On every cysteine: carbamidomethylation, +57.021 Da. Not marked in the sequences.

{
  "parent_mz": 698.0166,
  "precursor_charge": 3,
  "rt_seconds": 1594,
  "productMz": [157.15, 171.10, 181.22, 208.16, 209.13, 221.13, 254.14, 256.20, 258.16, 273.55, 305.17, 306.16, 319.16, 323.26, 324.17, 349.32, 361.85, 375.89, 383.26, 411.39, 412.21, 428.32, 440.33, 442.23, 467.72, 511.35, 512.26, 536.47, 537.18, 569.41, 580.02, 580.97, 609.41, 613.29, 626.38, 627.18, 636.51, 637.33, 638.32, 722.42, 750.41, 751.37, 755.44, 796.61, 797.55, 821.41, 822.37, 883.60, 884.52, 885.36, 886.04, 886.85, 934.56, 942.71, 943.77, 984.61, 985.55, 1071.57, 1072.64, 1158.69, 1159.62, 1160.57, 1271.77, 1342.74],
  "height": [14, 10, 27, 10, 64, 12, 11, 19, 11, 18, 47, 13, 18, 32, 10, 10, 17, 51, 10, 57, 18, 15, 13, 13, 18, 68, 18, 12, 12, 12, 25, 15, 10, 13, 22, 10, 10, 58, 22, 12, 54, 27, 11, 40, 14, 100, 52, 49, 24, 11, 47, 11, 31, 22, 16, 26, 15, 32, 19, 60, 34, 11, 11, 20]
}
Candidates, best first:
1. HANPCGIAISSTSVADAHRK [99%]
PTMs: only the fixed ones
Elemental formula: C86H142N30O29S
Error: +0.0 ppm
Matched intensity: 78%
Backbone bonds with an ion: 14 of 19
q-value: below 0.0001
Taxon: Mycolicibacterium smegmatis
Peak labels:
ion	m/z
b8	821.41
y4	511.35
b2	209.13
y11	1158.69
b6	637.33
b8++	411.39
b7	750.41
b8 iso1	822.37
b7++	375.89
y8	883.60
b3-H2O	305.17
y7	796.61
y11 iso1	1159.62
b3	323.26
y10	1071.57
b9	934.56
b7 iso1	751.37
a2	181.22
y9	984.61
y11++	580.02
y8 iso1	884.52
b6 iso1	638.32
y18++	942.71
y5	626.38
y13	1342.74
y10 iso1	1072.64
y4++	256.20
y4 iso1	512.26
b6++	319.16
b9++	467.72
y9 iso1	985.55
y7 iso1	797.55
y3	440.33
a7	722.42
y10++	536.47
y12	1271.77
y6++	349.32
y5 iso1	627.18
y12++	636.51

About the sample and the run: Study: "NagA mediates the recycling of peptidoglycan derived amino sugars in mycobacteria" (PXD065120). Taxon: Mycolicibacterium smegmatis. Experimental condition: material: whole cells; medium: Middlebrook 7H9; time: mid-exponential phase (OD600 0.8); genotype: wild type. Proteins were subjected to digestion with trypsin. Spectra from Orbitrap Fusion. MS2 resolution: low (0.5 m/z tolerance).